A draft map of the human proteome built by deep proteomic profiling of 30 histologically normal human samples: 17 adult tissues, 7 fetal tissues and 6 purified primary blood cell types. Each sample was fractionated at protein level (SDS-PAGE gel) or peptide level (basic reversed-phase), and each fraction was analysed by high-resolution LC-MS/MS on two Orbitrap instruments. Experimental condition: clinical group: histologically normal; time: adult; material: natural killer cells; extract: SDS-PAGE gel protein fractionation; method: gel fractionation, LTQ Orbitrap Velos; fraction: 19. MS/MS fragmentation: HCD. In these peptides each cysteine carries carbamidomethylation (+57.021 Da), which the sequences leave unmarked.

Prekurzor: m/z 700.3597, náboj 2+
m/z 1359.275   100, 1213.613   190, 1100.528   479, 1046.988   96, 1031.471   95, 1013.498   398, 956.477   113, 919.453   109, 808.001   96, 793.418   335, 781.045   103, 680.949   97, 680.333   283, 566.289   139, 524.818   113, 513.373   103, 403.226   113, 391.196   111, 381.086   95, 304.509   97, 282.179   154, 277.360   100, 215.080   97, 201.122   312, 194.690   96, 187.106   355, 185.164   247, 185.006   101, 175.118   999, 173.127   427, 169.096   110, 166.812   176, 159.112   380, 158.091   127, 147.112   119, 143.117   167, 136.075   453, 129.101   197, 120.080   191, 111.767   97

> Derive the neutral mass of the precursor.
1398.705 Da, calculated as (m/z − 1.00728) × 2.

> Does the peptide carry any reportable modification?
No, none to report.

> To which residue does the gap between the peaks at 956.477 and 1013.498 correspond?
It works out to 57.021, which fits glycine (G) (residue mass 57.021).

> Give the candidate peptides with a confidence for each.
1. VSLSGYINYLDR (0.99)

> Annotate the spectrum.
mz,ion
175.118,y1
1100.528,y9
136.075,immonium Y
173.127,internal-SL-28
1013.498,y8
159.112,a2
187.106,b2
793.418,y6
201.122,internal-SL
680.333,y5
1213.613,y10
282.179,b3-18
566.289,y4
158.091,y1-17
403.226,y3
956.477,y7
391.196,internal-YIN
169.096,b2-18